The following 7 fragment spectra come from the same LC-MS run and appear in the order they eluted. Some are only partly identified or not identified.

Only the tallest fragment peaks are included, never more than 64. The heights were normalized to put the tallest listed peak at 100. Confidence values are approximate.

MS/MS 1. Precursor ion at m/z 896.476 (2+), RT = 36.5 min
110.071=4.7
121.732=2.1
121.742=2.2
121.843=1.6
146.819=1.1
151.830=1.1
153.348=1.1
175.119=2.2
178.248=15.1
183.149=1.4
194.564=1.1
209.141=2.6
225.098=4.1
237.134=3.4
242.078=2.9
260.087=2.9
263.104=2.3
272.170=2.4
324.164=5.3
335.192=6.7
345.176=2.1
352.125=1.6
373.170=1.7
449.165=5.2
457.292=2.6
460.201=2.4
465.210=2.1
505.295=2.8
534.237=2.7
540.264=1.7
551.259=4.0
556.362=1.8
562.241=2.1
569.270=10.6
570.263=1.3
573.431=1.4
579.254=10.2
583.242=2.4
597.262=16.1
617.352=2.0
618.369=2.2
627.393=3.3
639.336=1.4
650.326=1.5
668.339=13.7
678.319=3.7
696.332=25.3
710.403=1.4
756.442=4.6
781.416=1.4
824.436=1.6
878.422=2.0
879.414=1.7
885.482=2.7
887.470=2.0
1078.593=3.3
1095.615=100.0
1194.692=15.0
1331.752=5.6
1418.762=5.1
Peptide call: GSDISHVPLEEAVGKPR as its M+1 isotope
P(correct): 0.99
Lower-ranked matches: none
Explained peaks: 110.071: immonium H; 175.119: y1; 209.141: int(HV-CO); 225.098: int(SH); 237.134: int(HV); 242.078: b3-H2O; 260.087: b3; 272.170: y2; 324.164: int(SHV); 345.176: a4; 373.170: b4; 457.292: y4; 460.201: b5; 540.264: int(PLEEA); 556.362: y5; 569.270: a6; 579.254: b6-H2O; 597.262: b6; 627.393: y6; 639.336: int(PLEEAV); 668.339: a7; 678.319: b7-H2O; 696.332: b7; 756.442: y7; 885.482: y8; 887.470: parent-NH3²⁺; 1078.593: y10-NH3; 1095.615: y10; 1194.692: y11; 1331.752: y12; 1418.762: y13

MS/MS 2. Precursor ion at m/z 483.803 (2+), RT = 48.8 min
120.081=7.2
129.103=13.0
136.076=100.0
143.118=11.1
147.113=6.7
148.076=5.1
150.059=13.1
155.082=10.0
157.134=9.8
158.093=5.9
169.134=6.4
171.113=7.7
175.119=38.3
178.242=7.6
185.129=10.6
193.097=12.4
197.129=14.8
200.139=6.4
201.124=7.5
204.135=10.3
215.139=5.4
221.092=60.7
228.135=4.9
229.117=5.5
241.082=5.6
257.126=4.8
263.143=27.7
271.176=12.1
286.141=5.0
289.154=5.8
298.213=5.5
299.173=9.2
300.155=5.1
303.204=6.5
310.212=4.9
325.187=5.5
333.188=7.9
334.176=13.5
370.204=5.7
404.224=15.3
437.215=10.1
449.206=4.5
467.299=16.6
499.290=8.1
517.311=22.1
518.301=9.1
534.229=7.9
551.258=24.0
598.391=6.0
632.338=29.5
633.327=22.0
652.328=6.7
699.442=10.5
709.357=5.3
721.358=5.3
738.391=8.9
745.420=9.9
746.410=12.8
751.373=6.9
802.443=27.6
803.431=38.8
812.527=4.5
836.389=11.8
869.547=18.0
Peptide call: PGLTGPALLK
P(correct): 0.85
Lower-ranked matches: other 0.15
Explained peaks: 129.103: y1-H2O; 147.113: y1; 155.082: b2; 598.391: y6; 699.442: y7; 812.527: y8; 869.547: y9

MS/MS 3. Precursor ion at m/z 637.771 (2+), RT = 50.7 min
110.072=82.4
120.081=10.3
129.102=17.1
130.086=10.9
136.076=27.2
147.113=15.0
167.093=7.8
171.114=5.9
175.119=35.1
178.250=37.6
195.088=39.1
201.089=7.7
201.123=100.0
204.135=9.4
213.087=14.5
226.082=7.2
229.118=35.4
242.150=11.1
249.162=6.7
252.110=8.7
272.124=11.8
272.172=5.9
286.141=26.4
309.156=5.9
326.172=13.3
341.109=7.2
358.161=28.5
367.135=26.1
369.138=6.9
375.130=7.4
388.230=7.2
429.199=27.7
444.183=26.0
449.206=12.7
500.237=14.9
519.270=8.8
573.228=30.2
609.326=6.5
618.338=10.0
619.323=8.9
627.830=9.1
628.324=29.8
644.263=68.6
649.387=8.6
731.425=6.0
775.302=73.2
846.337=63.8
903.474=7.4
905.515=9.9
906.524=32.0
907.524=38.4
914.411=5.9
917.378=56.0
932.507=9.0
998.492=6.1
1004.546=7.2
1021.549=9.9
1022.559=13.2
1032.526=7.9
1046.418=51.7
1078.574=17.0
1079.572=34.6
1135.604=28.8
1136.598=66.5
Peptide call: DIEAAMAEGN(-nh3)DR
P(correct): 0.70
Lower-ranked matches: other 0.30
Explained peaks: 175.119: y1; 201.089: int(EA); 201.123: a2; 229.118: b2; 272.124: int(EAA); 358.161: b3; 429.199: b4; 444.183: y4; 500.237: b5; 573.228: y5; 644.263: y6; 775.302: y7; 846.337: y8; 917.378: y9; 1046.418: y10

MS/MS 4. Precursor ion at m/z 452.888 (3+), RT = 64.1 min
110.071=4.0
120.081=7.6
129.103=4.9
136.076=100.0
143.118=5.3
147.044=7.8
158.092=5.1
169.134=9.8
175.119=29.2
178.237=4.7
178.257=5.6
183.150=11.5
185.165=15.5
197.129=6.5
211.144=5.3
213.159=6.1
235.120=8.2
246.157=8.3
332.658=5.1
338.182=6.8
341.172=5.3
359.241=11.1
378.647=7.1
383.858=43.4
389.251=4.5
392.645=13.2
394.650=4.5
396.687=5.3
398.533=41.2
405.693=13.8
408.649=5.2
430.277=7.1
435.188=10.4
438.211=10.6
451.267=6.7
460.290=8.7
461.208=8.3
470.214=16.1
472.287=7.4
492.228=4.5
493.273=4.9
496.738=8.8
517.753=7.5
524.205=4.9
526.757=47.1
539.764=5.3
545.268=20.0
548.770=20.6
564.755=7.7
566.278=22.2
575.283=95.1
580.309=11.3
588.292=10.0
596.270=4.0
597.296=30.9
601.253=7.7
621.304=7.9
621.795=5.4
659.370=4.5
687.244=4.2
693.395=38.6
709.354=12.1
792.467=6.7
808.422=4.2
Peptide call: YPLEENIALTR, carrying a calcium ion in place of two protons (+37.947 Da) at an undetermined site
P(correct): 0.90
Lower-ranked matches: none
Explained peaks: 136.076: immonium Y; 158.092: y1-NH3; 175.119: y1; 389.251: y3; 398.533: y10³⁺; 460.290: y4; 492.228: y8²⁺; 539.764: y9-H2O²⁺; 548.770: y9²⁺; 588.292: y10-H2O²⁺; 597.296: y10²⁺

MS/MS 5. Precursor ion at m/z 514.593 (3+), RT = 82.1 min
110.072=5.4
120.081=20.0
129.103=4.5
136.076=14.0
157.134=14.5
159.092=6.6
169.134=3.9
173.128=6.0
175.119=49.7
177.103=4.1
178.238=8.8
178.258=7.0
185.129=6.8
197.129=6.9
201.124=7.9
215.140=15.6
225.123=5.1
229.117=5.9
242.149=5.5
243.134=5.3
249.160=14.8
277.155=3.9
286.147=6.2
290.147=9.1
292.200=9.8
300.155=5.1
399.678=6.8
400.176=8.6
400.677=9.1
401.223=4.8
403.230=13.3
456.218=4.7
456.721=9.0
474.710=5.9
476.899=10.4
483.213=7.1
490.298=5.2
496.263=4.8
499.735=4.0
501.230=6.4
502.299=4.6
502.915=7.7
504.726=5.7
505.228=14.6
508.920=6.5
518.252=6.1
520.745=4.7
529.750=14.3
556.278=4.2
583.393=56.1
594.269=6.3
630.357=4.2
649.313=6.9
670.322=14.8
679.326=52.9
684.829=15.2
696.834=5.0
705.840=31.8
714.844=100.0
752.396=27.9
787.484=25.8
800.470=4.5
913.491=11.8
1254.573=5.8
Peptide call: IAGLEGYGLQVVER + a calcium ion in place of two protons (+37.947 Da) (site open)
P(correct): 0.90
Lower-ranked matches: none
Explained peaks: 136.076: immonium Y; 157.134: a2; 175.119: y1; 185.129: b2; 201.124: int(VE-CO); 229.117: int(VE); 242.149: b3; 403.230: y3; 476.899: y13³⁺; 502.299: y4; 508.920: parent-NH3³⁺; 594.269: y10²⁺; 630.357: y5; 670.322: y12-H2O²⁺; 679.326: y12²⁺; 705.840: y13-H2O²⁺; 714.844: y13²⁺; 800.470: y7

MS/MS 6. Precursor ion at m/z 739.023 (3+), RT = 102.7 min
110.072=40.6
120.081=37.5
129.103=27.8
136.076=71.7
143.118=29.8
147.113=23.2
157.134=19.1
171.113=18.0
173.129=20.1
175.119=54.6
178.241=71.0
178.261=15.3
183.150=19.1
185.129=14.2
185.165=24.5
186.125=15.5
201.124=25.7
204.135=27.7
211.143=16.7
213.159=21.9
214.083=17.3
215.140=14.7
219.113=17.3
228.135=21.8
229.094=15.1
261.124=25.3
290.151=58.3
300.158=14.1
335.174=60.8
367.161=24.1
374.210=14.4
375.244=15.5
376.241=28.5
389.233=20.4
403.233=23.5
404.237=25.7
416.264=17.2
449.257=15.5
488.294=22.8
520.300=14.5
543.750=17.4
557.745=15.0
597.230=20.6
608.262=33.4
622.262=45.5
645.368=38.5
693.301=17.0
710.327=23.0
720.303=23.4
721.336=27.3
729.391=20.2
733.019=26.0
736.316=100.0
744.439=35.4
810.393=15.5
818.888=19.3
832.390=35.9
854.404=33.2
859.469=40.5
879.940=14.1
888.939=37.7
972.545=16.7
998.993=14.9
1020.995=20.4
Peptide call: SSGYLAGLPTEEIDVTQALGR with a calcium ion in place of two protons (+37.947 Da) (unlocalised)
P(correct): 0.40
Lower-ranked matches: other 0.60
Explained peaks: 136.076: immonium Y; 175.119: y1; 214.083: b3-H2O; 416.264: y4; 645.368: y6; 733.019: parent-H2O³⁺; 744.439: y7; 810.393: y15-NH3²⁺; 818.888: y15²⁺; 854.404: y16²⁺; 859.469: y8; 972.545: y9; 1020.995: y19²⁺

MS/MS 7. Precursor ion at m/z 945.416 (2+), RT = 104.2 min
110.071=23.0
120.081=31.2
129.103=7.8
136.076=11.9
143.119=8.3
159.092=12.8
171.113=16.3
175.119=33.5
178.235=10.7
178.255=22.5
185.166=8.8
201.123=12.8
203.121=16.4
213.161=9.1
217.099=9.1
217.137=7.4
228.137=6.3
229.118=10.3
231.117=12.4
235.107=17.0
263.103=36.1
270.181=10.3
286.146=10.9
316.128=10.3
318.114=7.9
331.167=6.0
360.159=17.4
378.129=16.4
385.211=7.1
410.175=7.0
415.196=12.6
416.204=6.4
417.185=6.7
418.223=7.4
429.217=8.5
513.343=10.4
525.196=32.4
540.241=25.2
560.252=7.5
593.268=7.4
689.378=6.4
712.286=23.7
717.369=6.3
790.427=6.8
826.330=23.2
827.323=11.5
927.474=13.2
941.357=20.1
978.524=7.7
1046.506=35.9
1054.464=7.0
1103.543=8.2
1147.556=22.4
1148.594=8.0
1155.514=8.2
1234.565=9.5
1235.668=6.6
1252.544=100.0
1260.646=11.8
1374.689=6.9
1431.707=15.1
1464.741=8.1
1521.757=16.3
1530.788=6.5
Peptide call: FDFDIPTLNN(deam)GDSYDR
P(correct): 0.65
Lower-ranked matches: FDFDIPTLN(deam)NGDSYDR 0.35
Explained peaks, assuming the first: 120.081: immonium F; 136.076: immonium Y; 175.119: y1; 235.107: a2; 263.103: b2; 378.129: int(DFD); 410.175: b3; 525.196: b4; 540.241: y4; 712.286: y6; 827.323: y7; 941.357: y8; 1054.464: y9; 1155.514: y10; 1252.544: y11

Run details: Sample species: Moorella thermoacetica ATCC 39073. Recorded for this sample: strain: ATCC 39073. The proteins had been digested by trypsin. Note that the data were acquired on Orbitrap Fusion Lumos with HCD fragmentation.